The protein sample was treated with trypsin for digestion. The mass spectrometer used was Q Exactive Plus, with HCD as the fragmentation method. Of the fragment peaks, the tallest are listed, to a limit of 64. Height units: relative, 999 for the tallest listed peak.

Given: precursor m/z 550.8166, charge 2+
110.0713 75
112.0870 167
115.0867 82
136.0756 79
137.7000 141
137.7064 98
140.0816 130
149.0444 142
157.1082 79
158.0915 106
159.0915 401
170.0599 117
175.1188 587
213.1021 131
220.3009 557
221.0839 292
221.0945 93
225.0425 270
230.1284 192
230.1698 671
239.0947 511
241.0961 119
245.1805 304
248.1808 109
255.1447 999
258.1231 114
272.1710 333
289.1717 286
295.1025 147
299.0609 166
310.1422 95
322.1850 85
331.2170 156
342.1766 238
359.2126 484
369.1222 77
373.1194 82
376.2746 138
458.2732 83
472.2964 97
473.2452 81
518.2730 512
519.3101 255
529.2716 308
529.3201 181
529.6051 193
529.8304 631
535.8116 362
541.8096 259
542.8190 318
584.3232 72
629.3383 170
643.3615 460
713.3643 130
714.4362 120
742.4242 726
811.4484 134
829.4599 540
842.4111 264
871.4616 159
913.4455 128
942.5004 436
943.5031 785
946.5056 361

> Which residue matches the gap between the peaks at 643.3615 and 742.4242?
Gap of 99.0627 observed, consistent with residue mass 99.0684 for valine (V).

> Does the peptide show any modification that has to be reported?
Yes. Modification list: a TMT 6/10/11-plex tag on the N-terminus.

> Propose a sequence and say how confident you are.
[TMT6plex]-ELGNVSPR - 99%

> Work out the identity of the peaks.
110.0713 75 n/a
112.0870 167 imm R-NH3
115.0867 82 n/a
136.0756 79 n/a
137.7000 141 n/a
137.7064 98 n/a
140.0816 130 n/a
149.0444 142 n/a
157.1082 79 y1-H2O
158.0915 106 y1-NH3
159.0915 401 n/a
170.0599 117 n/a
175.1188 587 y1
213.1021 131 n/a
220.3009 557 n/a
221.0839 292 n/a
221.0945 93 n/a
225.0425 270 n/a
230.1284 192 n/a
230.1698 671 tag ion
239.0947 511 n/a
241.0961 119 n/a
245.1805 304 n/a
248.1808 109 n/a
255.1447 999 y2-NH3
258.1231 114 n/a
272.1710 333 y2
289.1717 286 n/a
295.1025 147 n/a
299.0609 166 n/a
310.1422 95 n/a
322.1850 85 n/a
331.2170 156 a1
342.1766 238 y3-NH3
359.2126 484 b1
369.1222 77 n/a
373.1194 82 n/a
376.2746 138 n/a
458.2732 83 y4
472.2964 97 b2
473.2452 81 n/a
518.2730 512 n/a
519.3101 255 n/a
529.2716 308 n/a
529.3201 181 b3
529.6051 193 n/a
529.8304 631 n/a
535.8116 362 n/a
541.8096 259 prec-H2O^2
542.8190 318 n/a
584.3232 72 n/a
629.3383 170 y6
643.3615 460 b4
713.3643 130 n/a
714.4362 120 a5
742.4242 726 b5
811.4484 134 b6-H2O
829.4599 540 b6
842.4111 264 n/a
871.4616 159 n/a
913.4455 128 n/a
942.5004 436 n/a
943.5031 785 n/a
946.5056 361 n/a

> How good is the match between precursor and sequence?
A theoretical m/z of 550.8167 puts the error at -0.2 ppm.